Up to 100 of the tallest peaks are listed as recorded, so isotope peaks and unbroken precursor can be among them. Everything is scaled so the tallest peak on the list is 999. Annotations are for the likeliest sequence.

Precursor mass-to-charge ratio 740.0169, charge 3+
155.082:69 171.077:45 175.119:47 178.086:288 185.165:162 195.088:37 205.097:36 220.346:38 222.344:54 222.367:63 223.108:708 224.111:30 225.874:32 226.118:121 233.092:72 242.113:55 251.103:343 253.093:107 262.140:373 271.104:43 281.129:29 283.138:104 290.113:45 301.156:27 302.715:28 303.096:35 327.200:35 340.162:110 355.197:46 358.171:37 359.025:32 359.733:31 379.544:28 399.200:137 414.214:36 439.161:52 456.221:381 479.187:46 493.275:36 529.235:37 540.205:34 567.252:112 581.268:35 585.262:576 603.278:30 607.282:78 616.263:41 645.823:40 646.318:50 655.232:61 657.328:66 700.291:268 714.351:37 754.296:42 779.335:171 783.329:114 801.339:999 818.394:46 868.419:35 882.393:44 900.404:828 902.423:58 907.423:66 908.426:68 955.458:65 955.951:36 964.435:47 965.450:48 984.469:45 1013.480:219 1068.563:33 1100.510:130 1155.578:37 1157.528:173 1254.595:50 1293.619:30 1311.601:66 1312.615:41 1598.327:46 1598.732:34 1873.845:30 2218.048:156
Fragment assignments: 262.140 y2; 399.200 y3; 456.221 y4; 585.262 y5; 700.291 y6; 801.339 y7; 900.404 y8; 1013.480 y9; 1100.510 y10; 1157.528 y11; 1254.595 y12; 1311.601 y13; 984.469 y20++; 251.103 b2; 479.187 b5; 607.282 b6; 779.335 b8; 907.423 b9; 964.435 b10; 603.278 b13++; 567.252 y5-H2O; 783.329 y7-H2O; 882.393 y8-H2O; 1293.619 y13-H2O; 233.092 b2-H2O; 290.113 b3-H2O; 223.108 a2; 155.082 int(GP); 195.088 int(GH); 242.113 int(PGS); 253.093 int(HD); 355.197 int(PGSL); 358.171 int(GDKG); 224.111 a2 isotope; 908.426 b9 isotope; 1312.615 y13 isotope
Candidates, best first:
* YSGGNKGDKGPGSLVTDEGHDK	99%
Chemical formula: C92H144N28O36
Share of listed intensity explained: 72%
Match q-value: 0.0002
Residues the ladder does not order: Y1-S2, G3-N5, G7-D8, D21-K22

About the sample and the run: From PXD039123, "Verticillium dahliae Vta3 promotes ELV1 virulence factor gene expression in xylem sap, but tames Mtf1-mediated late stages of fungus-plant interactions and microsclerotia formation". Species: Verticillium dahliae JR2. The sample was digested using trypsin. The mass spectrometer used for acquisition was Q Exactive HF. Fragment m/z values are singly charged equivalents where a charge could be assigned, and as recorded otherwise.